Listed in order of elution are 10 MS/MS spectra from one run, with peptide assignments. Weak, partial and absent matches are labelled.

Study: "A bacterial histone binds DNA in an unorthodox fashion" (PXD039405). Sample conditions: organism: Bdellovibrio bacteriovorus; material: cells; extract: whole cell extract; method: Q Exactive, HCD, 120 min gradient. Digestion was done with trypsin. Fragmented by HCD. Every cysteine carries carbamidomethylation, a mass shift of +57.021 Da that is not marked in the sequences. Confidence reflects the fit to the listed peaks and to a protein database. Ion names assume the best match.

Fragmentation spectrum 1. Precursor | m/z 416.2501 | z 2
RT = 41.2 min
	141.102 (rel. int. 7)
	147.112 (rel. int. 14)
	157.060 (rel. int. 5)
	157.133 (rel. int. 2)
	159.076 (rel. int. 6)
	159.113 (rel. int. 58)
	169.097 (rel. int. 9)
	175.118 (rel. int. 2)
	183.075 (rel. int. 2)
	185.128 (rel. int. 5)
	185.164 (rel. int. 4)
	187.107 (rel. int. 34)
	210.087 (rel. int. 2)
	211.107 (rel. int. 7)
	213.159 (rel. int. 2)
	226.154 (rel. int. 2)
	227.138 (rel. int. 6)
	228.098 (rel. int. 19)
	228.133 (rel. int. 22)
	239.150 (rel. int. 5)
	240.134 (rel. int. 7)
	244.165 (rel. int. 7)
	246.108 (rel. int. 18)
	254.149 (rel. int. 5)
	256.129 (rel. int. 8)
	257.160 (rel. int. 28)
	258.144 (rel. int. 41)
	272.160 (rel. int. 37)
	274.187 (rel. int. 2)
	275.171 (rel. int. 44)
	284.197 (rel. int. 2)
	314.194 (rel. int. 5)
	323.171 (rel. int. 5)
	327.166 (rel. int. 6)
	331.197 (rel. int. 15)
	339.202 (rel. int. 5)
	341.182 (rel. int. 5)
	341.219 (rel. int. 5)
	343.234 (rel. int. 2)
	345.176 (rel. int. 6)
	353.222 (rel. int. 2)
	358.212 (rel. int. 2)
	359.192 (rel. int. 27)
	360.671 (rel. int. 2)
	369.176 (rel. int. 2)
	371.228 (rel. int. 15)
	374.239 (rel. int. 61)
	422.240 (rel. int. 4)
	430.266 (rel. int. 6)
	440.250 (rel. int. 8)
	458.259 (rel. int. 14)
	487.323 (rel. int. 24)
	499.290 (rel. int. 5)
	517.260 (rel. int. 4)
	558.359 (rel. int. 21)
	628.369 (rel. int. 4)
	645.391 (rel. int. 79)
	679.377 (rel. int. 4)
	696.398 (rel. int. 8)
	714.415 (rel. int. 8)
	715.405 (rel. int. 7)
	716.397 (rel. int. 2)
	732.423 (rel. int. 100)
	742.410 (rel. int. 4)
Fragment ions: y(1) +K (147.11); y(2) +Q (275.17); y(3) +V (374.24); y(4) +I (487.32); y(4)(2+) (244.17); y(5) +A (558.36); y(6) +S (645.39); y(7) +S (732.42); b(2) +VS (187.11); b(4) +SA (345.18); b(5) +I (458.26); y(2)-H2O (257.16); y(2)-NH3 (258.14); y(6)-NH3 (628.37); y(6)-H2O(2+) (314.19); y(7)-H2O (714.42); b(2)-H2O (169.10); b(3)-H2O (256.13); b(4)-H2O (327.17); b(5)-H2O (440.25); a(2) (159.11); a(5) (430.27); int AI-CO (157.13); int SA (159.08); int AI (185.13); int IV-CO (185.16); int IV (213.16); int SSA-H2O (228.10); int VQ (228.13); int SSA (246.11); int SAI-H2O (254.15); int SAI (272.16); int AIV (284.20); int IVQ (341.22); int SSAI (359.19); int SAIV (371.23)
Proposed sequence: VSSAIVQK
Probability: 99%
Modifications: none
Monoisotopic mass: 830.4862 Da
Precursor error: -0.6 ppm
Matched intensity: 86%
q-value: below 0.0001
From protein: A rare lipoprotein A (rlpA, Q6MI39)

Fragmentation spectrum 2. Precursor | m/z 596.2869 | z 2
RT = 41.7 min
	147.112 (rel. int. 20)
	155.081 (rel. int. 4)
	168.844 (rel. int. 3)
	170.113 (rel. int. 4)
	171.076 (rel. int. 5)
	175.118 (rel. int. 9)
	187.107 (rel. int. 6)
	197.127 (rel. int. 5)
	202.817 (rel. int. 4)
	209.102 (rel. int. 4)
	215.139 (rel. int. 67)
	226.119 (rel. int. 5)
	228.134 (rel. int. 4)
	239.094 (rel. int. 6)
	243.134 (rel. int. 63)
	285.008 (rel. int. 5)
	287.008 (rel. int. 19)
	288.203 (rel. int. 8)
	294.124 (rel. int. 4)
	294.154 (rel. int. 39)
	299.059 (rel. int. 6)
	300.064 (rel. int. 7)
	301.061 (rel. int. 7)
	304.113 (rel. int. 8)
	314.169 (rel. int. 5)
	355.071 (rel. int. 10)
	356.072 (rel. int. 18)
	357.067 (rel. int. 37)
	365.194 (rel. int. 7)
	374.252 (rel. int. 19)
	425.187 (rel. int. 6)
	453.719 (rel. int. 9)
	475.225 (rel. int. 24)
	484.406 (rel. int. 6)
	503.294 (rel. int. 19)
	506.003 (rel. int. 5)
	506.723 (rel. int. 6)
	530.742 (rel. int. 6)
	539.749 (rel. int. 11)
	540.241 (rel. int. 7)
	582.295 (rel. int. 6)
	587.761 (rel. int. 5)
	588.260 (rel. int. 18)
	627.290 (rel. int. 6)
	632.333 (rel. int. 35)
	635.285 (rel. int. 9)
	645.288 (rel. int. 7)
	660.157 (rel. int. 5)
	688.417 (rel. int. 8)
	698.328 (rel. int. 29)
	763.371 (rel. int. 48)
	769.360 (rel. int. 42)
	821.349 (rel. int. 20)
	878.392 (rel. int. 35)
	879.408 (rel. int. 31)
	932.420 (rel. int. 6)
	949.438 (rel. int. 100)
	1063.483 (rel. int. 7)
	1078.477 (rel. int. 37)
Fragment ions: y(1) +K (147.11); y(3) +AR (374.25); y(4) +E (503.29); y(5) +E (632.33); y(6) +M (763.37); y(7) +D (878.39); y(8) +A (949.44); y(8)(2+) (475.23); y(9) +E (1078.48); y(9)(2+) (539.75); b(2) +IE (243.13); b(3) +A (314.17); y(8)-NH3 (932.42); y(9)-H2O(2+) (530.74); a(2) (215.14)
Proposed sequence: IEADMEEARK
Probability: 99%
Modifications: none
Monoisotopic mass: 1190.5601 Da
Precursor error: -0.7 ppm
Matched intensity: 51%
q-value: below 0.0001

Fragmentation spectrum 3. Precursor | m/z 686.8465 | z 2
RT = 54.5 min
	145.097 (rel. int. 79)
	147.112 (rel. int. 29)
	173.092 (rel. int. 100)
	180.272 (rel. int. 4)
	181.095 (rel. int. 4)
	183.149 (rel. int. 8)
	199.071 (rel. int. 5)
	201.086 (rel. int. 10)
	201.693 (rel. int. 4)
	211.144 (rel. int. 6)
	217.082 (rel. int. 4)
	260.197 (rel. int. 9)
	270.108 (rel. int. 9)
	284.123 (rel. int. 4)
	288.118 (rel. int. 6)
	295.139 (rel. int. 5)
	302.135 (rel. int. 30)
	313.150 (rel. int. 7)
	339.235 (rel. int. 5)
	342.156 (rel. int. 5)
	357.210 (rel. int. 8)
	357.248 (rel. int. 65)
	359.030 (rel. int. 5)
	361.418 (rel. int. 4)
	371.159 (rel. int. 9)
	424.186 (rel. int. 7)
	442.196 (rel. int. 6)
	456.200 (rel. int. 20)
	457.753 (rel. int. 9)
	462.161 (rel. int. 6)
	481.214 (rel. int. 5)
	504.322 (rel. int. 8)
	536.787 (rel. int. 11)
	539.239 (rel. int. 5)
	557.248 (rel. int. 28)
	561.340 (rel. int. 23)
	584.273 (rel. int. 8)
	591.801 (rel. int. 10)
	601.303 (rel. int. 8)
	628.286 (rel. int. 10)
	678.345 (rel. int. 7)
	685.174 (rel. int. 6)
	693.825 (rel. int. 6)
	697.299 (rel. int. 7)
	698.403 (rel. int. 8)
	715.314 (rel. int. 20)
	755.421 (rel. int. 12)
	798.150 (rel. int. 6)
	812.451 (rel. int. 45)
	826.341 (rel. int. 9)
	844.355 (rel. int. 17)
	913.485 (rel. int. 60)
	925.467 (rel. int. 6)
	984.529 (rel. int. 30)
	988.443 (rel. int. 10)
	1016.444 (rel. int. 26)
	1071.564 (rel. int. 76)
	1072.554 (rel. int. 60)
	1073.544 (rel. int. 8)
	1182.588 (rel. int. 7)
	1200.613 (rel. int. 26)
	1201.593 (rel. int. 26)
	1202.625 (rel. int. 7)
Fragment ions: y(1) +K (147.11); y(2) +L (260.20); y(3) +P (357.25); y(4) +F (504.32); y(5) +G (561.34); y(6) +H (698.40); y(7) +G (755.42); y(8) +G (812.45); y(9) +T (913.49); y(10) +A (984.53); y(11) +S (1071.56); y(12) +E (1200.61); b(2) +TA (173.09); b(3) +E (302.14); b(11) (1016.44); b(12)(2+) +P (557.25); y(12)-H2O (1182.59); y(12)-H2O(2+) (591.80); b(3)-H2O (284.12); b(4)-H2O (371.16); b(5)-H2O (442.20); a(2) (145.10); a(11) (988.44); parent-NH3(2+) (678.35); int PL-CO (183.15); int ES-H2O (199.07); int AE (201.09); int PL (211.14); int ES (217.08); int AES-H2O (270.11); int AES (288.12); int HGF (342.16)
Proposed sequence: TAESATGGHGFPLK
Probability: 99%
Modifications: none
Monoisotopic mass: 1371.6783 Da
Precursor error: +0.1 ppm
Matched intensity: 71%
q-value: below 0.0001
From protein: Transketolase (B9G79_02120, A0A1Z3N4N1)

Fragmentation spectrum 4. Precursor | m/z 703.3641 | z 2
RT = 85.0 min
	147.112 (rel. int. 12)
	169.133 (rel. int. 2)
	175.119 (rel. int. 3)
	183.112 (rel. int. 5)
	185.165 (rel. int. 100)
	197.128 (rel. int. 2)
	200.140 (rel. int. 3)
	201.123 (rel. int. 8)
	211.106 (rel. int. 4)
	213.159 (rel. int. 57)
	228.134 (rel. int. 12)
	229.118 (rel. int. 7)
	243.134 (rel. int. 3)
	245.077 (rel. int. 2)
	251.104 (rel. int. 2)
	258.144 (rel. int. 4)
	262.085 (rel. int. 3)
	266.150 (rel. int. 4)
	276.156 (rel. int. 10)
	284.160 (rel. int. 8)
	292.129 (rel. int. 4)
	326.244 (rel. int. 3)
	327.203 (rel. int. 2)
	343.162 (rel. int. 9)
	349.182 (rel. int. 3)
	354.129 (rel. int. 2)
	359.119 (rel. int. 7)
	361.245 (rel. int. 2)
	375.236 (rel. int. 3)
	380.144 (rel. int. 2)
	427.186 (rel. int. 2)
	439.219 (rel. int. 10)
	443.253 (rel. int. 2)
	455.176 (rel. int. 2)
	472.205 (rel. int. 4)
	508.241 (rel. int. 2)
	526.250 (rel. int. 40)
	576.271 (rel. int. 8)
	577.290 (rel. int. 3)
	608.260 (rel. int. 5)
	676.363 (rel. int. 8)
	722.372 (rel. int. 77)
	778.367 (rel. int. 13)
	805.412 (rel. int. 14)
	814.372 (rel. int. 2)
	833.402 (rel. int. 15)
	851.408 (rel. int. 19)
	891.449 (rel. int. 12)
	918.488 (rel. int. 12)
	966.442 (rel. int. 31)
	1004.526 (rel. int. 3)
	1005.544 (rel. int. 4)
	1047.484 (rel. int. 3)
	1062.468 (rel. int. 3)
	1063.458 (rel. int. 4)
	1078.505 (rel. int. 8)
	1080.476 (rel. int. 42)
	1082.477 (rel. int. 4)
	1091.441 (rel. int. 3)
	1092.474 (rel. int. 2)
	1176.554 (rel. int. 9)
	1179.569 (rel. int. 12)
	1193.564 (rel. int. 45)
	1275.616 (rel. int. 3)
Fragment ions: y(1) +K (147.11); y(2) +E (276.16); y(3) +Y (439.22); y(4) +S (526.25); y(6) +PV (722.37); y(7) +E (851.41); y(8) +D (966.44); y(9) +N (1080.48); y(10) +L (1193.56); b(2) +LV (213.16); b(3) +L (326.24); y(2)-H2O (258.14); y(4)-H2O (508.24); y(7)-H2O (833.40); y(9)-H2O (1062.47); y(9)-NH3 (1063.46); y(10)-NH3 (1176.55); y(11)-NH3 (1275.62); a(2) (185.17); int PV-CO (169.13); int PV (197.13); int LN-CO (200.14); int LN (228.13); int DE (245.08); int SY (251.10); int PVS-H2O (266.15); int PVS (284.16); int VLN (327.20); int LND (343.16); int NDE (359.12); int SYE (380.14); int LNDE (472.21)
Proposed sequence: LVLNDEPVSYEK
Probability: 99%
Modifications: none
Monoisotopic mass: 1404.7137 Da
Precursor error: -0.0 ppm
Matched intensity: 76%
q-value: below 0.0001
From protein: Signal peptidase I (lepB, Q6MPJ9)
Probably co-isolated: GDVQLIAVSGDSSR (2+, m/z 702.36): y(1) (175.12); y(3) (349.18); y(6) (608.26); y(8) (778.37); y(9) (891.45)

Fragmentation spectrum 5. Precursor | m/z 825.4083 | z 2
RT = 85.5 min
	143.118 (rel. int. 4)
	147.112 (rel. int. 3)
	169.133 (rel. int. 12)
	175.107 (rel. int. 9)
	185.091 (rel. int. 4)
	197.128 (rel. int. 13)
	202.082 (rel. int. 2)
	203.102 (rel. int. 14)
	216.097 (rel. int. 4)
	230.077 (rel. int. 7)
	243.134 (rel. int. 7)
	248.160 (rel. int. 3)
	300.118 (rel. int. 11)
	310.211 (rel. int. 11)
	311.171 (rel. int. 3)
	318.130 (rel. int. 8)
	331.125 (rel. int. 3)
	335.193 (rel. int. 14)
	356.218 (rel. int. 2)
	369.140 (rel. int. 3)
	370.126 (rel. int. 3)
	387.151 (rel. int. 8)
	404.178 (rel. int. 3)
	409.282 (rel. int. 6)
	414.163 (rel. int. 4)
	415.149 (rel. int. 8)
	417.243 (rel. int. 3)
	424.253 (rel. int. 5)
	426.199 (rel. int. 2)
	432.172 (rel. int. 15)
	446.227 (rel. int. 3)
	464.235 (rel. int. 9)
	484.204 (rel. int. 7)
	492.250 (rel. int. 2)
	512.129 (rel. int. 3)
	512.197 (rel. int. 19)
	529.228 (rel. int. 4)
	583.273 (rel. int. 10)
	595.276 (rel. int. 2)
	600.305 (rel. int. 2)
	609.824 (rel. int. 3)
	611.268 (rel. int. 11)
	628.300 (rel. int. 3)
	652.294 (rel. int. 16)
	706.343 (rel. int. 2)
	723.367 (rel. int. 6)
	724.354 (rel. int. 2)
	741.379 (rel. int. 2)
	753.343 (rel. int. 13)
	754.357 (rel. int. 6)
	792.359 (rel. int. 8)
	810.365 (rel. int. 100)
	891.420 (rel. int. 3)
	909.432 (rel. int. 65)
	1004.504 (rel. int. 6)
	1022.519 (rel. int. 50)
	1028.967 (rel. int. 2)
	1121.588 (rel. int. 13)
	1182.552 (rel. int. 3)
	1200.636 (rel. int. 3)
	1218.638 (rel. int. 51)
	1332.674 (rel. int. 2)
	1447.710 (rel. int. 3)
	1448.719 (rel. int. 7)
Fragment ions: y(1) +K (147.11); y(2) +T (248.16); y(3) +S (335.19); y(4) +E (464.24); y(5) +M (595.28); y(6) +G (652.29); y(7) +T (753.34); y(8) +G (810.37); y(9) +V (909.43); y(10) +L (1022.52); y(11) +V (1121.59); y(12) +P (1218.64); y(12)(2+) (609.82); y(13) +N (1332.67); y(14) +D (1447.71); y(14)(2+) (724.35); b(2) +TT (203.10); b(3) +D (318.13); b(4) +N (432.17); b(5) +P (529.23); b(6) +V (628.30); b(7) +L (741.38); y(4)-H2O (446.23); y(8)-H2O (792.36); y(9)-H2O (891.42); y(10)-H2O (1004.50); y(12)-H2O (1200.64); b(2)-H2O (185.09); b(3)-H2O (300.12); b(4)-H2O (414.16); b(4)-NH3 (415.15); b(5)-NH3 (512.20); b(6)-NH3 (611.27); b(7)-H2O (723.37); a(2) (175.11); a(4) (404.18); int PV-CO (169.13); int PV (197.13); int DN-CO (202.08); int GTG (216.10); int DN (230.08); int PVL (310.21); int NPV (311.17); int TDN (331.13); int PVLV (409.28); int NPVL (424.25); int DNPV (426.20)
Proposed sequence: TTDNPVLVGTGMESTK
Probability: 99%
Modifications: none
Monoisotopic mass: 1648.7978 Da
Precursor error: +2.6 ppm
Matched intensity: 88%
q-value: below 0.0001
From protein: NADH-quinone oxidoreductase subunit J (nuoJ, Q6MGN4)

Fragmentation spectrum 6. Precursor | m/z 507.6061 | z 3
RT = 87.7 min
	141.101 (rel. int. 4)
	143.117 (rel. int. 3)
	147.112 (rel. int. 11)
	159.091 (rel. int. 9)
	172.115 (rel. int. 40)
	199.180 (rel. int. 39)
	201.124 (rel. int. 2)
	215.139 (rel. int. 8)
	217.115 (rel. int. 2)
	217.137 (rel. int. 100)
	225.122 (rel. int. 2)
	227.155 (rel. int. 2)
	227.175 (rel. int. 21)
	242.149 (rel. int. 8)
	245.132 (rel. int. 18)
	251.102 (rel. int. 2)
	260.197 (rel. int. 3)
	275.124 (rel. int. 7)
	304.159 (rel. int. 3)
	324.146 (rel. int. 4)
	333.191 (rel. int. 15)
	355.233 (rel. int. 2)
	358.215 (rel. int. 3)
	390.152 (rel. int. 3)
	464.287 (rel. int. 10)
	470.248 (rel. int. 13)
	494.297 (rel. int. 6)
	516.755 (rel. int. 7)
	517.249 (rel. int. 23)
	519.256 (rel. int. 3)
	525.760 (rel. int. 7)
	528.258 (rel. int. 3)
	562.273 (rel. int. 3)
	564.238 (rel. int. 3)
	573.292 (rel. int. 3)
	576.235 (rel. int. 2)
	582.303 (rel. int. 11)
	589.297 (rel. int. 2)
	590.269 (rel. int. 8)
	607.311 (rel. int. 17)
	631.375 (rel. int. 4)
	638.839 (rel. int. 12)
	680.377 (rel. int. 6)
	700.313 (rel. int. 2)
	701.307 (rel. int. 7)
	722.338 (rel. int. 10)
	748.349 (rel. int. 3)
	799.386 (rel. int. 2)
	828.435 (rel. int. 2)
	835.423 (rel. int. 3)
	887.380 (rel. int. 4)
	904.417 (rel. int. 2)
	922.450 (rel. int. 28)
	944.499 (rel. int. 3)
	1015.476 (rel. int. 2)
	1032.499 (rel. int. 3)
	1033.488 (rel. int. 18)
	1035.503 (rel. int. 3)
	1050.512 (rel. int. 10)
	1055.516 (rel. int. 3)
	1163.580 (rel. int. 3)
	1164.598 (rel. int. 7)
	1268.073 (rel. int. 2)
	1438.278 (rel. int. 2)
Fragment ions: y(1) +K (147.11); y(2) +W (333.19); y(3) +H (470.25); y(4) +H (607.31); y(4)(2+) (304.16); y(5) +D (722.34); y(6) +I (835.42); y(7) +S (922.45); y(8) +Q (1050.51); y(8)(2+) (525.76); y(9) +L (1163.58); y(9)(2+) (582.30); y(10)(2+) +L (638.84); b(2) +MI (245.13); b(3) +L (358.22); y(4)-H2O (589.30); y(8)-H2O (1032.50); y(8)-NH3 (1033.49); y(8)-H2O(2+) (516.76); y(8)-NH3(2+) (517.25); y(9)-H2O(2+) (573.29); a(2) (217.14); int IL-CO (199.18); int SI (201.12); int IL (227.18); int LQ (242.15); int HH (275.12); int HW (324.15); int LLQ (355.23); int DHH (390.15); Imm-W (159.09)
Proposed sequence: MILLQSIDHHWK
Probability: 99%
Modifications: none
Monoisotopic mass: 1519.7970 Da
Precursor error: -0.3 ppm
Matched intensity: 72%
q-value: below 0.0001
From protein: Protein translocase subunit SecA (secA, Q6MR29)

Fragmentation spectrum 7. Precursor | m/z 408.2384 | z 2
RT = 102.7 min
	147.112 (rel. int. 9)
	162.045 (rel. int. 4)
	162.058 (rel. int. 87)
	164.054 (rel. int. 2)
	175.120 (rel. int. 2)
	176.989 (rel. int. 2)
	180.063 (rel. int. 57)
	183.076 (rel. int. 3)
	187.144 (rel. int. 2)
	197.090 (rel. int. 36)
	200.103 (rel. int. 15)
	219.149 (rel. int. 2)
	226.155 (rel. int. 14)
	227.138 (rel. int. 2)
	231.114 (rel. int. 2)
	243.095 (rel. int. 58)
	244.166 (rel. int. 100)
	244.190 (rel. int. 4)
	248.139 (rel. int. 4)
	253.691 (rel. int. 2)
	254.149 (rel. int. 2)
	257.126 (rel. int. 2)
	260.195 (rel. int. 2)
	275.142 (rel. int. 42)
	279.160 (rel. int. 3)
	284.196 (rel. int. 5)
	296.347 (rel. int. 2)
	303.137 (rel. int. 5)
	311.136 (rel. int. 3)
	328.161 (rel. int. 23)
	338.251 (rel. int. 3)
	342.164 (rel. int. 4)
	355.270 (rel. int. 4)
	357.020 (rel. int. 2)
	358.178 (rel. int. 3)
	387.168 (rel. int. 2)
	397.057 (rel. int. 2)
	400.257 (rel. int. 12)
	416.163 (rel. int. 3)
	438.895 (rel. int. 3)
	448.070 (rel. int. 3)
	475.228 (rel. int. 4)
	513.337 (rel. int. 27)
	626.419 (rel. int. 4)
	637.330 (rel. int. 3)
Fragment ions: y(1) +K (147.11); y(2) +P (244.17); y(4) +GV (400.26); y(5) +I (513.34); y(6) +I (626.42); b(2) +[Acetyl]-M[Oxidation]I (303.14); y(2)-H2O (226.16); y(2)-NH3 (227.14); a(1) (162.06); a(2) (275.14); int GVP (254.15); int IIG (284.20)
Proposed sequence: [Acetyl]-M[Oxidation]IIGVPK
Probability: 99%
Modifications: acetylation on the N-terminus and oxidation on M1
Monoisotopic mass: 814.4623 Da
Precursor error: -0.0 ppm
Matched intensity: 54%
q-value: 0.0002
From protein: Alanine dehydrogenase (B9G79_06870, A0A1Z3N754)

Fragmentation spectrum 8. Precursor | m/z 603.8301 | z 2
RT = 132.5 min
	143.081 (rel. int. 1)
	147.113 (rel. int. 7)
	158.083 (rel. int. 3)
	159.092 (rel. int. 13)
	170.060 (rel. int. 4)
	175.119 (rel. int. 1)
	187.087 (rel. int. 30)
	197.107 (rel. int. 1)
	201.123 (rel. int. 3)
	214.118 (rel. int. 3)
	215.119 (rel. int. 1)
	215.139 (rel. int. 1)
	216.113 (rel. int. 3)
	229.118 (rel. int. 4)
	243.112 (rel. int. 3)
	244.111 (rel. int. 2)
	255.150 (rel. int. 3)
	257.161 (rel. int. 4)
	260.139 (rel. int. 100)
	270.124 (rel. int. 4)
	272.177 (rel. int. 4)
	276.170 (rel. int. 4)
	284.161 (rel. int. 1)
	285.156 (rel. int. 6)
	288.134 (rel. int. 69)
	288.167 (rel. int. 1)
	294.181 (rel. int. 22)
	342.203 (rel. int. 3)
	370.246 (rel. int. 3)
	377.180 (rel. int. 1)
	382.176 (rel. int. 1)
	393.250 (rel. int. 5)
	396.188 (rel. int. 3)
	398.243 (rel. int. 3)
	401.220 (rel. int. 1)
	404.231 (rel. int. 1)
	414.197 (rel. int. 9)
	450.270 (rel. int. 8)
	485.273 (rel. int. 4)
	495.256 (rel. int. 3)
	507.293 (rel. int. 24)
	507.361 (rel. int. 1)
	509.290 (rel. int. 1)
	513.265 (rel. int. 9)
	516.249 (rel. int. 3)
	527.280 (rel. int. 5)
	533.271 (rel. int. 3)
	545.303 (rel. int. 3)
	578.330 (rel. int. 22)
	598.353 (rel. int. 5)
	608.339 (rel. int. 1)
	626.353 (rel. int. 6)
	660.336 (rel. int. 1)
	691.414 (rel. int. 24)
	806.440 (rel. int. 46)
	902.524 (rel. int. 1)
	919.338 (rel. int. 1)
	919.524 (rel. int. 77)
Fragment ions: y(1) +K (147.11); y(2) +F (294.18); y(3) +V (393.25); y(4) +G (450.27); y(5) +G (507.29); y(6) +A (578.33); y(7) +L (691.41); y(8) +D (806.44); y(9) +L (919.52); b(2) +TW (288.13); b(3) +L (401.22); b(4) +D (516.25); y(2)-H2O (276.17); b(2)-H2O (270.12); a(2) (260.14); int LD-CO (201.12); int GGV (214.12); int LD (229.12); int AGGV (285.16); int LDL (342.20); Imm-W (159.09)
Proposed sequence: TWLDLAGGVFK
Probability: 99%
Modifications: none
Monoisotopic mass: 1205.6445 Da
Precursor error: +1.0 ppm
Matched intensity: 77%
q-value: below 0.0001
From protein: ADP-L-glycero-D-manno-heptose-6-epimerase (rfaD, Q6MHK5)

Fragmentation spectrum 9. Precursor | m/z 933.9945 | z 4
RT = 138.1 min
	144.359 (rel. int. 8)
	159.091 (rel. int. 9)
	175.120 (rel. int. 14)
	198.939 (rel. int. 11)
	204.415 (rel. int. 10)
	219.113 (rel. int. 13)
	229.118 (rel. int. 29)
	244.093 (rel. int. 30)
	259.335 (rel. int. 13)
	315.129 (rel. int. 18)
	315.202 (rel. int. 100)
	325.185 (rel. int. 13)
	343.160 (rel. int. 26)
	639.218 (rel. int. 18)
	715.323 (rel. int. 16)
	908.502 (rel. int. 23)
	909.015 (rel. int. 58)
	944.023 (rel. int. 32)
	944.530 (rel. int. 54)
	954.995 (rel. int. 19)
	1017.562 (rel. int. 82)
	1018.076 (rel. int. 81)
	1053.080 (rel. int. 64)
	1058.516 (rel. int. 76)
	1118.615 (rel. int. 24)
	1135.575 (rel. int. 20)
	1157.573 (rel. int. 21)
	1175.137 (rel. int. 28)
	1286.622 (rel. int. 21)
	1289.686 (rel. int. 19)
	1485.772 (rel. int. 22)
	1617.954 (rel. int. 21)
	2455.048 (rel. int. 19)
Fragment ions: y(3) +PAK (315.20); y(16)(2+) (908.50); y(17)(2+) +A (944.02); y(18)(2+) +F (1017.56); y(19)(2+) +A (1053.08); b(10) (1058.52); b(11) +V (1157.57); b(12) +E (1286.62); b(4)-H2O (325.19); int AF (219.11); int LD (229.12); int DQ (244.09); int NEA (315.13); int EVN (343.16); y(17)(2+)+i (944.53)
Proposed sequence: AGLTLDQMDLVEVNEAFAAQYLAVEKELKLDPAK
Probability: 60%

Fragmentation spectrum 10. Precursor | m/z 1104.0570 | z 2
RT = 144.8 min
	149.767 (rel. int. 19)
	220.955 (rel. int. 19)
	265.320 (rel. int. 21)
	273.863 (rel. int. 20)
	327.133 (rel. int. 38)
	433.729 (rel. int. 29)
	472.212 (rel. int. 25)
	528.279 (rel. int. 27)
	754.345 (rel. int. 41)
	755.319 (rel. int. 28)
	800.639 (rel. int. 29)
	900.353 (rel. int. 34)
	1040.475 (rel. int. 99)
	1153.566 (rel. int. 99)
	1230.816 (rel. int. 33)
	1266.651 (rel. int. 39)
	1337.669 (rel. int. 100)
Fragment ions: y(8) (1040.48); y(9) +L (1153.57); y(10) +L (1266.65); y(11) +A (1337.67); b(4)-NH3 (327.13); b(8)-NH3 (754.35)
Proposed sequence: QSGALENAVALLVMDYVEER
Probability: 60%